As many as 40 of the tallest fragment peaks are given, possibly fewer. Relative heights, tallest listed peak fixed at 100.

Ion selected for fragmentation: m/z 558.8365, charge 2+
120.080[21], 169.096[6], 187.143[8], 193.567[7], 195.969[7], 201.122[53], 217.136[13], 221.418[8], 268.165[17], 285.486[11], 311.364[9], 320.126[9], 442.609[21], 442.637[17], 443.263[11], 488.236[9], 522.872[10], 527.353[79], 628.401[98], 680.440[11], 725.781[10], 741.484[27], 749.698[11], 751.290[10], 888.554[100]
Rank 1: EVFLTPAVLK
Assignment confidence: highly likely
Alternative assignments: nothing close
Theoretical neutral mass: 1115.6590 Da
Matched intensity: 69%
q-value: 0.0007
Source protein: Protein mago nashi homolog (MAGO, O23676)
Measured neutral mass: 1115.658 Da
Residues the ladder does not order: E1-V2, P6-K10
Peak labels:
mz,ion
527.353,y5
628.401,y6 +T
741.484,y7 +L
888.554,y8 +F
201.122,a2
169.096,internal-PA
268.165,internal-PAV
120.080,Imm-F

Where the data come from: The sample analysed here came from Arabidopsis thaliana. Sample conditions: strain: Col-0; extract: anti-YFP co-immunoprecipitate. For digestion, trypsin was used. The experiment used Q Exactive as its mass spectrometer. Peaks come from MaxQuant's processed lists, in which most multiply charged fragments are given as 1+.